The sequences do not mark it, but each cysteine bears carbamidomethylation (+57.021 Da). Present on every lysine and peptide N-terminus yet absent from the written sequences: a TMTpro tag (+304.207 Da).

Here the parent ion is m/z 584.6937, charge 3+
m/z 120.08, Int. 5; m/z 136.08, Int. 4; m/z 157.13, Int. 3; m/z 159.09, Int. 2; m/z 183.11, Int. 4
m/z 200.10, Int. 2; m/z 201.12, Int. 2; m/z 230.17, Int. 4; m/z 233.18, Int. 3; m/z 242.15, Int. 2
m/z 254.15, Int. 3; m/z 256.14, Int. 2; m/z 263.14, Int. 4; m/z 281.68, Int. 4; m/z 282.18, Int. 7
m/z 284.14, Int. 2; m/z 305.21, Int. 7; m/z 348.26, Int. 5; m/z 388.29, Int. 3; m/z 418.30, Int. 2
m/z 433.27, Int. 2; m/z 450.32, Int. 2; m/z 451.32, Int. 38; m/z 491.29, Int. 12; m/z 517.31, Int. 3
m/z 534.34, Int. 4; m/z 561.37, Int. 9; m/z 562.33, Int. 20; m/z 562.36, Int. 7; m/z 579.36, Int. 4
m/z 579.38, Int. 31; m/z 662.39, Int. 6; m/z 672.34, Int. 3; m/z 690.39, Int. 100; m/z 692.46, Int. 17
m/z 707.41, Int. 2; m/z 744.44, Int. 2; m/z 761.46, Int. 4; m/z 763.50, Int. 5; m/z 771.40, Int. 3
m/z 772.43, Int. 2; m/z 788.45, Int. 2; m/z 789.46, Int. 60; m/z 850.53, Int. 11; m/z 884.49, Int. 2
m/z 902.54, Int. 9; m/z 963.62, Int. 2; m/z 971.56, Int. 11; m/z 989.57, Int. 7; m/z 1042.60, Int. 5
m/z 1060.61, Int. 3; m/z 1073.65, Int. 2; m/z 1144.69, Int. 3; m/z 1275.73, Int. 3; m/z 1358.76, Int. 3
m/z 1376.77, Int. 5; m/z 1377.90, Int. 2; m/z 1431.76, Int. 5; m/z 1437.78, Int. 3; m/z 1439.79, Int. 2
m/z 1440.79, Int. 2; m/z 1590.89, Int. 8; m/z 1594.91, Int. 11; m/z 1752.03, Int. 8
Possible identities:
- WAQVLSALQK | 0.99
PTMs: only the fixed ones; Chemical formula: C69[13C]14H136N16[15N]4O20; Theoretical neutral mass: 1751.0591 Da; Precursor mass error: +0.1 ppm; Organism: Rattus norvegicus
Ions assigned:
- immonium W, 159.09
- int(LS-H2O), 183.11
- int(AQ), 200.10
- int(LS), 201.12
- int(LQ), 242.15
- y2-NH3++, 281.68
- tag ion, 305.21
- y1+, 451.32
- b1+, 491.29
- a2+, 534.34
- y2-H2O+, 561.37
- b2+, 562.33
- y2-NH3+, 562.36
- y2+, 579.38
- a3+, 662.39
- b3+, 690.39
- y3+, 692.46
- a4+, 761.46
- y4+, 763.50
- b4-NH3+, 772.43
- b4+, 789.46
- y5+, 850.53
- b5+, 902.54
- y6+, 963.62
- b6-H2O+, 971.56
- b6+, 989.57
- b7-H2O+, 1042.60
- b7+, 1060.61

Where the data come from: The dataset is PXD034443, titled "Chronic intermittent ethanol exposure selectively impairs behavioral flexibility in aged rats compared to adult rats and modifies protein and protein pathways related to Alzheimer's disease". Material from Rattus norvegicus was analysed. Sample details: material: hippocampus; time: aged (70 weeks old at start); tmt mix: ethanol gavage and water gavage rats; fraction: 3. The enzyme used for digestion was trypsin. The mass spectrometer used for acquisition was Q Exactive HF.